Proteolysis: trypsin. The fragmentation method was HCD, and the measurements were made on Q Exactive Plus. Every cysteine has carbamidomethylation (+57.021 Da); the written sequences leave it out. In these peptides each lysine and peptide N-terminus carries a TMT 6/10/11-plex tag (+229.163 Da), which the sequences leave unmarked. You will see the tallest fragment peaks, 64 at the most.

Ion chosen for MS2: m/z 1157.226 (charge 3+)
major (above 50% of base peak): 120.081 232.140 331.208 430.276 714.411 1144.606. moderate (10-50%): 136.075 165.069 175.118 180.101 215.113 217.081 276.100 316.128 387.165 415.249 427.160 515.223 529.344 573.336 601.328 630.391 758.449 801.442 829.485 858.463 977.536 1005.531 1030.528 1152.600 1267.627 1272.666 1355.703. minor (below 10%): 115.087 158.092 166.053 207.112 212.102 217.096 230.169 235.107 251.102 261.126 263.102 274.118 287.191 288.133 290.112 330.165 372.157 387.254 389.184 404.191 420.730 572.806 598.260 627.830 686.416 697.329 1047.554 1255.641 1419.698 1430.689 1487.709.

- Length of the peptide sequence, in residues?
  28 residues long.

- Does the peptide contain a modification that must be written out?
  Yes (oxidation on M17 and dioxidation on W20).

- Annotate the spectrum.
  120.081 immonium F, 136.075 immonium Y, 158.092 y1-NH3, 175.118 y1, 207.112 int. SF-CO, 215.113 y2-NH3, 217.081 int. SE, 217.096 int. SF-H2O, 230.169 whole tag, 232.140 y2, 235.107 int. SF, 261.126 int. IM[Oxidation], 263.102 int. FD, 276.100 int. M[Oxidation]Q, 287.191 b1, 288.133 int. PW[Dioxidation]-CO, 290.112 int. W[Dioxidation]A, 316.128 int. PW[Dioxidation], 330.165 int. SEI, 331.208 y3, 387.165 int. PW[Dioxidation]A, 387.254 a2, 389.184 int. IM[Oxidation]Q, 415.249 b2, 430.276 y4, 515.223 int. QPW[Dioxidation]A, 529.344 y5, 572.806 y10^2+, 573.336 a3, 601.328 b3, 627.830 y11-H2O^2+, 630.391 y6, 686.416 a4, 714.411 b4, 758.449 y7, 801.442 b5, 829.485 y8, 858.463 b6, 977.536 a7, 1005.531 b7, 1030.528 y9-NH3, 1047.554 y9, 1144.606 y10, 1152.600 b8, 1255.641 y11-NH3, 1267.627 b9, 1272.666 y11, 1355.703 y12-CH4SO, 1419.698 y12, 1430.689 b10, 1487.709 b11

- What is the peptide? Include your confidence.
  GQWLSGFFDYGSFSEIM[Oxidation]QPW[Dioxidation]AQTVVVGR
Match confidence: very likely

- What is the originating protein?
  Acetyl-CoA carboxylase 1 (Acaca, Q5SWU9), residues 1947 to 1974.

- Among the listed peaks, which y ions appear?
  y1, y2, y3, y4, y5, y6, y7, y8, y9, y10, y11 and y12.

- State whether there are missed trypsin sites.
  None.

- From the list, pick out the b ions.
  b1, b2, b3, b4, b5, b6, b7, b8, b9, b10 and b11.